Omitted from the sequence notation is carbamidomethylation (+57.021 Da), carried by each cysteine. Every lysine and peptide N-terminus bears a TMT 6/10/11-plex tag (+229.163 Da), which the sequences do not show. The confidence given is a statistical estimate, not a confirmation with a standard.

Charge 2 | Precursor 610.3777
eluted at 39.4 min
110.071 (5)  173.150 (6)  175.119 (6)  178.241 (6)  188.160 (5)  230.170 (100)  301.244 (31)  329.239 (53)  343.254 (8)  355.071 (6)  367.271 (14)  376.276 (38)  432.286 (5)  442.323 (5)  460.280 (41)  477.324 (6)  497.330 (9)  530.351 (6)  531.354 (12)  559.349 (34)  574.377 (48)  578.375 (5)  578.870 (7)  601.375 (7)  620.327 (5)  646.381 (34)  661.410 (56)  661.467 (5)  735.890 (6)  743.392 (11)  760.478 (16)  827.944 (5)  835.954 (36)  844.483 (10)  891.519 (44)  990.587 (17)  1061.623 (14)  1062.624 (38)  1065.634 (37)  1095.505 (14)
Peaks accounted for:
  376.276 y(1)
  477.324 y(2)
  574.377 y(3)
  661.410 y(4)
  760.478 y(5)
  891.519 y(6)
  329.239 b(1)
  460.280 b(2)
  559.349 b(3)
  646.381 b(4)
  844.483 b(6)
  301.244 a(1)
  432.286 a(2)
  531.354 a(3)
  601.375 precursor-H2O++
  230.170 intact tag
ID: VMVSPTK
ID confidence: 0.99
Could also be: none close
Calculated mass: 1218.7412 Da
Error: -0.3 ppm
Share of listed intensity explained: 66%
Bond coverage: 6 of 6
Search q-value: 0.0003
Protein match: Nucleolin (NCL, A0ABI7ZIZ4)
Species: Felis catus
Observed mass: 1218.741 Da
Order not shown by the fragments: none

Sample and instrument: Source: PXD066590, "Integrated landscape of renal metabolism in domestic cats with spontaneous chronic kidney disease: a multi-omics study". Organism(s): Felis catus. The enzyme used for digestion was trypsin. The instrument was Orbitrap Fusion Lumos.